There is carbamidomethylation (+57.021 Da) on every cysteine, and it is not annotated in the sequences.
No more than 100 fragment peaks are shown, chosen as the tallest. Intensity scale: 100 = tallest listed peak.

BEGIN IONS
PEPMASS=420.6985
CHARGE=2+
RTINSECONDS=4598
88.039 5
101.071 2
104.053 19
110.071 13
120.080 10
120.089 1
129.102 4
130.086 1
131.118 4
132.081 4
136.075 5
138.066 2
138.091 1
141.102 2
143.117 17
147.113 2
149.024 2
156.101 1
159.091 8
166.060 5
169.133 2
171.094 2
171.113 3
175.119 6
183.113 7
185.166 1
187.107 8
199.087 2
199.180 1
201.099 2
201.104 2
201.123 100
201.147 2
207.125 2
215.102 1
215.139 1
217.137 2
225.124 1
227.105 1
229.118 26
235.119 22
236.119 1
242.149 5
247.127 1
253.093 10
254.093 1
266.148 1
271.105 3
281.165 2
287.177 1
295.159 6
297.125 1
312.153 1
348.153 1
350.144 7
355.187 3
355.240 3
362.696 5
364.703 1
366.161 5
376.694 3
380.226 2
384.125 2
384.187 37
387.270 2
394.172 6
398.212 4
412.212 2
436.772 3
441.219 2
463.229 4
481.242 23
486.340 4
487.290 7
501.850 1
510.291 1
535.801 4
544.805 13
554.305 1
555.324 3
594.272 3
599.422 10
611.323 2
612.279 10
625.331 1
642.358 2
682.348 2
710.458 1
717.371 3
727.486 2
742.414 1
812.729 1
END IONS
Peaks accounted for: 247.127 (y2 +DL), 384.187 (y3 +H), 481.242 (y4 +P), 612.279 (y5 +M), 229.118 (b2 +DL), 594.272 (b5 +MPH), 463.229 (y4-H2O), 88.039 (a1), 201.123 (a2), 207.125 (int PH-CO), 235.119 (int PH), 253.093 (int HD), 350.144 (int PHD), 366.161 (int MPH), 104.053 (imm. M), 110.071 (imm. H)
Leading candidate: DLMPHDL 80%
Observed mass: 839.382 Da

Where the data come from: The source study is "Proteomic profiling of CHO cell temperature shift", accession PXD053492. Origin (species): Cricetulus griseus. Sample conditions: strain: CHO-K1 (monoclonal antibody producing); material: cells; medium: SFM-II; treatment: 37 °C (no shift). The peptides result from digestion with trypsin. The mass spectrometer used was Orbitrap Eclipse, with HCD as the fragmentation method.